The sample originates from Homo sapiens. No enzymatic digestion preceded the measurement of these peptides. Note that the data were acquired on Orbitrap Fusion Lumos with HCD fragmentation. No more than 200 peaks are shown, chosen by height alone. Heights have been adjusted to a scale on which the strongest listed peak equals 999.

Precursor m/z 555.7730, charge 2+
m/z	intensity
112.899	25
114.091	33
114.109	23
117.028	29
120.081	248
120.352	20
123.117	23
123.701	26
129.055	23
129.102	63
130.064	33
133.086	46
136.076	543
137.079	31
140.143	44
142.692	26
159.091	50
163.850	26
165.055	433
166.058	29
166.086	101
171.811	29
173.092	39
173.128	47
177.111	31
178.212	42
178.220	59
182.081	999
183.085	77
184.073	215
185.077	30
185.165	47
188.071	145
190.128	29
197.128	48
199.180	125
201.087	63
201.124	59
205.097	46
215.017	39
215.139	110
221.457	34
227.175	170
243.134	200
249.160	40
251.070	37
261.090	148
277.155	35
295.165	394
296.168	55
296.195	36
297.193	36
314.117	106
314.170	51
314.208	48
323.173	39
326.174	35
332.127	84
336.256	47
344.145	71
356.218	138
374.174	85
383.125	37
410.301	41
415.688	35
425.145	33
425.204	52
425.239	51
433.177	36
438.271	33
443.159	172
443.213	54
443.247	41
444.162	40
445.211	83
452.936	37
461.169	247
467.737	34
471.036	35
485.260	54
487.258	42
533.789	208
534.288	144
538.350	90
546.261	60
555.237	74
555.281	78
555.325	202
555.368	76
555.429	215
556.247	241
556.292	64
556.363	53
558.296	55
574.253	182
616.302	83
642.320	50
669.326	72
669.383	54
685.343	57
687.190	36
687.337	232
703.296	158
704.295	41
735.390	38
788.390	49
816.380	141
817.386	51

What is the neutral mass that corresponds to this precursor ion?
Using (m/z − 1.00728) × 2, the mass is 1109.531 Da.

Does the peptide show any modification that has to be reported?
No, none to report.

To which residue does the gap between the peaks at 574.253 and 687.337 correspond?
For a gap of 113.084, the match is leucine or isoleucine (L/I), with residue mass 113.084.

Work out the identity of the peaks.
182.081 y1 +Y | 295.165 y2 +L | 201.087 b2 +EA | 332.127 b3 +M | 461.169 b4 +E | 574.253 b5 +I | 687.337 b6 +L | 816.380 b7 +E | 277.155 y2-H2O | 314.117 b3-H2O | 443.159 b4-H2O | 669.326 b6-H2O | 173.092 a2 | 433.177 a4 | 546.261 a5 | 788.390 a7 | 356.218 EIL internal | 374.174 MEI internal | 445.211 AMEI internal | 485.260 EILE internal | 487.258 MEIL internal | 136.076 immonium Y | 137.079 immonium Y 13C | 183.085 y1 13C | 296.168 y2 13C | 444.162 b4-H2O 13C | 817.386 b7 13C

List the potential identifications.
#1 EAMEILELY | 0.99

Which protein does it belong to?
IST1 homolog (IST1, P53990), residues 67 to 75.

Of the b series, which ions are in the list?
b2, b3, b4, b5, b6 and b7.

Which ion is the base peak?
Ion: y1. m/z: 182.081. Corresponds to the last residue (Y), charge 1+.

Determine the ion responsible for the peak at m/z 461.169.
The peak at m/z 461.169 is the ion b4, which here means the first 4 residues (EAME), charge 1+.